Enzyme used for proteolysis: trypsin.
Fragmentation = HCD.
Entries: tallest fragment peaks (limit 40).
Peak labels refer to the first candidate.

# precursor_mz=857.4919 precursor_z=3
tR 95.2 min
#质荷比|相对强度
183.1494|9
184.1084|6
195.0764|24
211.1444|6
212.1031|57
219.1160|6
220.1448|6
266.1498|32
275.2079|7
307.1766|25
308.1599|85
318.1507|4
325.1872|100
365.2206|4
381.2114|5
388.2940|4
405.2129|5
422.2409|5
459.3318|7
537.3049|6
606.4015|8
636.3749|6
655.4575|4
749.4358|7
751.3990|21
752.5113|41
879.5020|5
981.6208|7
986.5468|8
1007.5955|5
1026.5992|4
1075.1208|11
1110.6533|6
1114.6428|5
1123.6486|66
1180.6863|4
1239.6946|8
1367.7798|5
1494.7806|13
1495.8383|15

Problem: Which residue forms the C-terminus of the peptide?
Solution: Lysine (K).

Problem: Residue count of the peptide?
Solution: The peptide is 24 residues long.

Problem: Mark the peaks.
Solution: b(3) 325.19; b(3)-NH3 308.16; y(21)++ 1123.65; b(2) 212.10; y(7) 752.51; b(3)-H2O 307.18; b(2)-NH3 195.08; y(20)++ 1075.12; int. PL-CO 183.15; y(11) 1239.69; int. PPVALK 606.40; y(21)+++ 749.44; y(2) 275.21; y(9) 981.62; y(4) 459.33; int. PPSVGV 537.30; a(2) 184.11; y(10) 1110.65; int. PL 211.14; y(12) 1367.78; b(4) 422.24; b(4)-NH3 405.21; y(21)-H2O++ 1114.64; y(6) 655.46; y(3) 388.29; y(19)++ 1026.60; int. PPVA 365.22

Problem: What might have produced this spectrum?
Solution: NPLPPSVGVVDKKEETQPPVALKK, high